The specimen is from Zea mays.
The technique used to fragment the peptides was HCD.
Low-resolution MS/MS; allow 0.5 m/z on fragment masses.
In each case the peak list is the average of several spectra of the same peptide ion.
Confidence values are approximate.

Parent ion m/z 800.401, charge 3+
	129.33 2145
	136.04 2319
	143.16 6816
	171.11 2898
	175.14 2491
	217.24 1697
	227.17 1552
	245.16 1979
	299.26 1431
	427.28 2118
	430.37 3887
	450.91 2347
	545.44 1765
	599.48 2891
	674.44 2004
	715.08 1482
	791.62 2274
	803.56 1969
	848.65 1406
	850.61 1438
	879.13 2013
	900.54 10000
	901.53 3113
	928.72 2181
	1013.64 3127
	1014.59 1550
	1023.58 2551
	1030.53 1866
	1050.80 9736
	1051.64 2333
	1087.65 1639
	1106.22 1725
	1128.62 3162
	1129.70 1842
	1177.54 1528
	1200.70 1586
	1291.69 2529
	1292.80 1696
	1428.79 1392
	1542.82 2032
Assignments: 175.14 y1, 545.44 y4, 674.44 y5, 803.56 y6, 900.54 y7, 450.91 y7^2, 1013.64 y8, 1128.62 y9, 1291.69 y10, 1428.79 y11, 715.08 y11^2, 1050.80 y17^2, 171.11 b2, 299.26 b3, 1106.22 y18-18^2, 143.16 a2, 136.04 imm. Y, 901.53 y7 M+1, 1014.59 y8 M+1, 1129.70 y9 M+1, 1292.80 y10 M+1
Peptide call: GIQPFVTIN[Deamidated]HYDIPEELQER, probability 0.85; else GIQ[Deamidated]PFVTINHYDIPEELQER, probability 0.15
Same sequence; the site is what is uncertain.
Theoretical neutral mass: 2398.1805 Da
Residues whose order the peaks leave open: G1-I2, P4-N9, L17-E19